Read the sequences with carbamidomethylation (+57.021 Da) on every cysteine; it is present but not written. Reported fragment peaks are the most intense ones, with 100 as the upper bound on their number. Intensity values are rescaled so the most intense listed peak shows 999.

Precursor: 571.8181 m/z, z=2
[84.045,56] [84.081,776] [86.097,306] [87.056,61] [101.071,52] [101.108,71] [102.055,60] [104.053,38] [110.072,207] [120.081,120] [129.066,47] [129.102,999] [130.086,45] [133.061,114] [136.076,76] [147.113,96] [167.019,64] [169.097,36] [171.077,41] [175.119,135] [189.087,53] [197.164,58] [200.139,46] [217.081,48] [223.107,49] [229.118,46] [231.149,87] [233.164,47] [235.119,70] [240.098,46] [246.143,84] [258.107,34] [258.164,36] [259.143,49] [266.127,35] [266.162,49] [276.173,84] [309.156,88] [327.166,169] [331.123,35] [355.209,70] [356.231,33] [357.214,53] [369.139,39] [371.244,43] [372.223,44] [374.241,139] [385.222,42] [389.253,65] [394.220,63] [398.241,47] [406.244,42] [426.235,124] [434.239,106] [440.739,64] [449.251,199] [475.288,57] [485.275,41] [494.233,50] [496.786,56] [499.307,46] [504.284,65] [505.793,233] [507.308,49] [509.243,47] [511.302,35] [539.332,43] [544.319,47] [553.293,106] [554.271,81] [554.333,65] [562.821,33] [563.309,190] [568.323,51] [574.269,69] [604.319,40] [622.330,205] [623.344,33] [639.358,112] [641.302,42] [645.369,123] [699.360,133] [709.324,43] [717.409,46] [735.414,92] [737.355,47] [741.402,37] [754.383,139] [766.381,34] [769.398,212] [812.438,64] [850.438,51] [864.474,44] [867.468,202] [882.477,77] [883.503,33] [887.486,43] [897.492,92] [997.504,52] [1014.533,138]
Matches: {"KFLDAGHKLN": "high, 99%"}
Mods: none; Elemental formula: C52H83N15O14; Calculated monoisotopic mass: 1141.6244 Da; Precursor error: -2.4 ppm; Explained intensity: 53%; Cleavages seen: 9 of 9; Source protein: Protein disulfide-isomerase A3 (PDIA3, P30101); Residues: 289-298; Species: Homo sapiens; Residues the ladder does not order: none
Fragment ions: Imm-K-NH3 = 84.081, Imm-L/I = 86.097, b9++ = 505.793, b7 = 769.398, Imm-H = 110.072, y6-NH3 = 622.330, y8 = 867.468, b8++ = 449.251, precursor-NH3++ = 563.309, y7 = 754.383, y3 = 374.241, y9 = 1014.533, Imm-F = 120.081, y1 = 133.061, y6 = 639.358, y8++ = 434.239, b8 = 897.492, y2 = 246.143, b2 = 276.173, a1 = 101.108, b3 = 389.253, b4 = 504.284, b8-NH3++ = 440.739, int. AGHK = 394.220, Imm-N = 87.056, b9-H2O++ = 496.786, y3-NH3 = 357.214, int. AG-CO = 101.071, y9-NH3 = 997.504, y8-NH3 = 850.438, y5 = 568.323, int. HK = 266.162, b2-NH3 = 259.143, int. AG = 129.066, y7-NH3 = 737.355, y2-NH3 = 229.118, b3-NH3 = 372.223, b3-H2O = 371.244, a7 = 741.402, b2-H2O = 258.164, y4 = 511.302, int. AGH = 266.127, precursor-H2O++ = 562.821, y3-H2O = 356.231

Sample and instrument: Organism of origin: Homo sapiens. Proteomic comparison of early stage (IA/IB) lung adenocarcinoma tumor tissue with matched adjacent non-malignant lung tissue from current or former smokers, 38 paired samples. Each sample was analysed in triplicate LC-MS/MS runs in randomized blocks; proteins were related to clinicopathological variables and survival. Recorded for this sample: material: lung tissue; clinical group: lung adenocarcinoma tumor; method: nanoLC-MS/MS, Q Exactive Plus, data-dependent, label-free. The spectra were recorded with HCD fragmentation.